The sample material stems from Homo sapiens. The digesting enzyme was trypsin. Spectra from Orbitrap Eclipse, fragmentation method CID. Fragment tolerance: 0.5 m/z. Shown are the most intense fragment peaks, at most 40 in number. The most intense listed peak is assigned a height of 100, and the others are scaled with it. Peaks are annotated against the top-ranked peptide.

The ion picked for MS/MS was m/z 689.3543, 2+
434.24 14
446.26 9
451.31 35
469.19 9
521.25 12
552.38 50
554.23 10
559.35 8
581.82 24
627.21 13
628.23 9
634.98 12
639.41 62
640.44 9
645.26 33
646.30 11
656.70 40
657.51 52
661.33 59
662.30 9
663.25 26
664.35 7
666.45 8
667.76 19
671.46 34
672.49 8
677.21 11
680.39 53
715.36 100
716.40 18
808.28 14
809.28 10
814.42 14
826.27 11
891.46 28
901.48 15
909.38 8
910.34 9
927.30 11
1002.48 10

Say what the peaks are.
451.31 y_1 +K(tmtpro), 552.38 y_2 +T, 715.36 y_3 +Y, 814.42 y_4 +V, 901.48 y_5 +S, 1002.48 y_6 +T, 581.82 y_7^2 +C(cam), 663.25 b_6, 826.27 b_7 +Y, 927.30 b_8 +T, 434.24 y_1-NH3, 808.28 b_7-H2O, 909.38 b_8-H2O, 910.34 b_8-NH3, 680.39 precursor-H2O^2, 664.35 b_6 isotope, 716.40 y_3 isotope

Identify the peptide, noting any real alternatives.
NTC(cam)TSVYTK(tmtpro)
Certainty: 99%
Competing matches: -

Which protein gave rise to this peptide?
DNA-dependent protein kinase catalytic subunit (PRKDC, P78527), residues 109 to 117.

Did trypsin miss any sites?
No missed cleavages.

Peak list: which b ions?
b6, b7 and b8.